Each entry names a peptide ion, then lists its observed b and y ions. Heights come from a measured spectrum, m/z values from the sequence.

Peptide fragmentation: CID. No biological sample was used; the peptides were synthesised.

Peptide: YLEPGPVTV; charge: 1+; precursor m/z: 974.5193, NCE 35
415.255 ... 5 (y4)
472.277 ... 1 (y5)
569.329 ... 100 (y6)
698.372 ... 10 (y7)
756.393 ... 13 (b7)
857.440 ... 13 (b8)

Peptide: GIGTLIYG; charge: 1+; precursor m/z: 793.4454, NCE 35
239.103 ... 3 (y2)
329.182 ... 3 (b4)
352.187 ... 3 (y3)
442.266 ... 28 (b5)
465.271 ... 3 (y4)
555.350 ... 100 (b6)
566.318 ... 2 (y5)
623.340 ... 7 (y6)
718.413 ... 90 (b7)

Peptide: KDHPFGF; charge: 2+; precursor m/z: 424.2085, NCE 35
166.086 ... 48 (y1)
223.108 ... 38 (y2)
244.129 ... 11 (b2)
302.648 ... 2 (y5²⁺)
313.158 ... 7 (b5²⁺)
341.669 ... 26 (b6²⁺)
360.161 ... 3 (y6²⁺)
370.176 ... 8 (y3)
381.188 ... 83 (b3)
467.229 ... 100 (y4)
478.241 ... 4 (b4)
604.288 ... 7 (y5)
625.309 ... 35 (b5)
682.331 ... 25 (b6)
719.315 ... 11 (y6)

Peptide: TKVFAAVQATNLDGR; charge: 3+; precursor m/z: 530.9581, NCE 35
175.119 ... 6 (y1)
230.150 ... 29 (b2)
232.140 ... 30 (y2)
274.166 ... 1 (b5²⁺)
287.651 ... 5 (y5²⁺)
309.684 ... 5 (b6²⁺)
329.218 ... 20 (b3)
338.175 ... 22 (y6²⁺)
347.167 ... 64 (y3)
359.218 ... 47 (b7²⁺)
373.693 ... 28 (y7²⁺)
423.248 ... 81 (b8²⁺)
437.723 ... 55 (y8²⁺)
458.766 ... 78 (b9²⁺)
460.251 ... 73 (y4)
476.287 ... 24 (b4)
487.257 ... 53 (y9²⁺)
509.290 ... 47 (b10²⁺)
522.775 ... 39 (y10²⁺)
547.324 ... 20 (b5)
558.294 ... 20 (y11²⁺)
566.311 ... 35 (b11²⁺)
574.294 ... 80 (y5)
618.361 ... 73 (b6)
622.854 ... 75 (b12²⁺)
631.828 ... 14 (y12²⁺)
675.342 ... 96 (y6)
680.367 ... 33 (b13²⁺)
681.362 ... 33 (y13²⁺)
708.878 ... 7 (b14²⁺)
717.429 ... 94 (b7)
745.410 ... 4 (y14²⁺)
746.379 ... 100 (y7)
845.488 ... 30 (b8)
874.438 ... 25 (y8)
916.525 ... 14 (b9)
1017.573 ... 5 (b10)

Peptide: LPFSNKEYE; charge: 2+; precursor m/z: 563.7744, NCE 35
211.144 ... 5 (b2)
311.124 ... 8 (y2)
341.656 ... 3 (y5²⁺)
358.213 ... 2 (b3)
385.172 ... 1 (y6²⁺)
408.716 ... 1 (b7²⁺)
440.166 ... 2 (y3)
445.245 ... 2 (b4)
458.706 ... 9 (y7²⁺)
490.248 ... 11 (b8²⁺)
507.232 ... 100 (y8²⁺)
682.304 ... 3 (y5)
687.382 ... 4 (b6)
769.336 ... 10 (y6)
816.425 ... 8 (b7)
916.405 ... 19 (y7)
979.488 ... 6 (b8)
1013.457 ... 5 (y8)

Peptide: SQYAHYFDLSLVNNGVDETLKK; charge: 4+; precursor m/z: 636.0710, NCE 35
216.098 ... 4 (b2)
443.917 ... 2 (y12³⁺)
472.928 ... 2 (y13³⁺)
489.340 ... 1 (y4)
506.712 ... 3 (b8²⁺)
510.623 ... 4 (y14³⁺)
548.965 ... 6 (y15³⁺)
559.296 ... 7 (y10²⁺)
563.254 ... 9 (b9²⁺)
587.257 ... 2 (b5)
597.988 ... 2 (y16³⁺)
606.770 ... 3 (b10²⁺)
608.830 ... 16 (y11²⁺)
618.382 ... 9 (y5)
663.312 ... 3 (b11²⁺)
665.372 ... 16 (y12²⁺)
698.029 ... 4 (y18³⁺)
708.888 ... 30 (y13²⁺)
712.846 ... 1 (b12²⁺)
721.708 ... 9 (y19³⁺)
733.409 ... 2 (y6)
765.430 ... 7 (y14²⁺)
776.062 ... 100 (y20³⁺)
822.944 ... 9 (y15²⁺)
832.477 ... 1 (y7)
855.400 ... 1 (b15²⁺)
896.478 ... 3 (y16²⁺)
897.389 ... 2 (b7)
978.010 ... 2 (y17²⁺)
1012.416 ... 4 (b8)
1125.500 ... 2 (b9)

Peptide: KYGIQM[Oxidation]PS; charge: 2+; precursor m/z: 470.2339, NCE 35
203.103 ... 62 (y2)
292.166 ... 10 (b2)
349.187 ... 2 (b3)
350.138 ... 29 (y3)
369.186 ... 15 (b6²⁺)
417.713 ... 8 (b7²⁺)
462.271 ... 100 (b4)
478.197 ... 8 (y4)
590.330 ... 29 (b5)
591.281 ... 10 (y5)
648.302 ... 12 (y6)
737.365 ... 96 (b6)

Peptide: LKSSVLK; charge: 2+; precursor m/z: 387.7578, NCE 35
147.113 ... 5 (y1)
242.186 ... 17 (b2)
260.197 ... 5 (y2)
314.705 ... 1 (b6²⁺)
329.218 ... 3 (b3)
331.216 ... 11 (y6²⁺)
359.265 ... 20 (y3)
416.250 ... 1 (b4)
446.297 ... 10 (y4)
515.319 ... 6 (b5)
533.329 ... 100 (y5)
628.403 ... 10 (b6)
661.424 ... 12 (y6)

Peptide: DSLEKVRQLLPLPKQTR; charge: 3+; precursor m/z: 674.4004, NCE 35
276.167 ... 1 (y2)
315.190 ... 6 (y5²⁺)
316.150 ... 3 (b3)
336.682 ... 1 (b6²⁺)
371.732 ... 2 (y6²⁺)
404.225 ... 3 (y3)
414.732 ... 3 (b7²⁺)
420.259 ... 18 (y7²⁺)
445.193 ... 5 (b4)
476.801 ... 7 (y8²⁺)
478.762 ... 3 (b8²⁺)
532.320 ... 6 (y4)
533.343 ... 3 (y9²⁺)
535.304 ... 10 (b9²⁺)
573.288 ... 6 (b5)
591.846 ... 16 (b10²⁺)
597.372 ... 5 (y10²⁺)
629.373 ... 52 (y5)
640.372 ... 14 (b11²⁺)
696.914 ... 6 (b12²⁺)
724.957 ... 12 (y12²⁺)
742.457 ... 8 (y6)
745.440 ... 6 (b13²⁺)
789.004 ... 13 (y13²⁺)
809.488 ... 4 (b14²⁺)
828.457 ... 3 (b7)
839.510 ... 100 (y7)
853.525 ... 14 (y14²⁺)
873.517 ... 4 (b15²⁺)
910.067 ... 4 (y15²⁺)
924.041 ... 3 (b16²⁺)
952.594 ... 6 (y8)
953.583 ... 5 (y16²⁺)
956.516 ... 3 (b8)
1069.600 ... 3 (b9)
1182.684 ... 11 (b10)
1392.821 ... 1 (b12)

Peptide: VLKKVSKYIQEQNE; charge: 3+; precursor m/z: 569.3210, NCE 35
213.160 ... 3 (b2)
262.103 ... 5 (y2)
390.162 ... 2 (y3)
392.276 ... 3 (b7²⁺)
469.350 ... 1 (b4)
473.808 ... 2 (b8²⁺)
519.205 ... 3 (y4)
526.256 ... 4 (y8²⁺)
530.350 ... 21 (b9²⁺)
594.379 ... 11 (b10²⁺)
647.263 ... 4 (y5)
655.450 ... 1 (b6)
658.900 ... 9 (b11²⁺)
683.354 ... 2 (y11²⁺)
722.930 ... 59 (b12²⁺)
747.402 ... 14 (y12²⁺)
760.347 ... 2 (y6)
779.951 ... 100 (b13²⁺)
783.545 ... 5 (b7)

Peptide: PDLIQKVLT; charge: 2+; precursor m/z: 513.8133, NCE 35
213.087 ... 48 (b2)
233.150 ... 30 (y2)
326.171 ... 58 (b3)
332.218 ... 4 (y3)
348.208 ... 4 (b6²⁺)
397.742 ... 42 (b7²⁺)
407.773 ... 3 (y7²⁺)
439.255 ... 64 (b4)
454.284 ... 100 (b8²⁺)
460.313 ... 31 (y4)
567.314 ... 61 (b5)
588.372 ... 61 (y5)
695.409 ... 34 (b6)
701.456 ... 40 (y6)
794.477 ... 79 (b7)
814.540 ... 31 (y7)
907.561 ... 42 (b8)
929.567 ... 9 (y8)

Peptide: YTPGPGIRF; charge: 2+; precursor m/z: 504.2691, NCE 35
166.086 ... 2 (y1)
265.118 ... 8 (b2)
295.176 ... 2 (y5²⁺)
372.214 ... 100 (y7²⁺)
421.730 ... 4 (b8²⁺)
422.737 ... 2 (y8²⁺)
589.346 ... 3 (y5)
646.367 ... 1 (y6)
743.420 ... 19 (y7)
842.452 ... 2 (b8)

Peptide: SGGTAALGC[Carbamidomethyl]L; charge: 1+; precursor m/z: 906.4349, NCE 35
292.133 ... 4 (y2)
349.154 ... 4 (y3)
374.167 ... 3 (b5)
445.204 ... 19 (b6)
462.238 ... 32 (y4)
533.275 ... 47 (y5)
558.288 ... 60 (b7)
604.312 ... 18 (y6)
615.310 ... 24 (b8)
705.360 ... 7 (y7)
762.381 ... 18 (y8)
775.340 ... 100 (b9)
819.403 ... 7 (y9)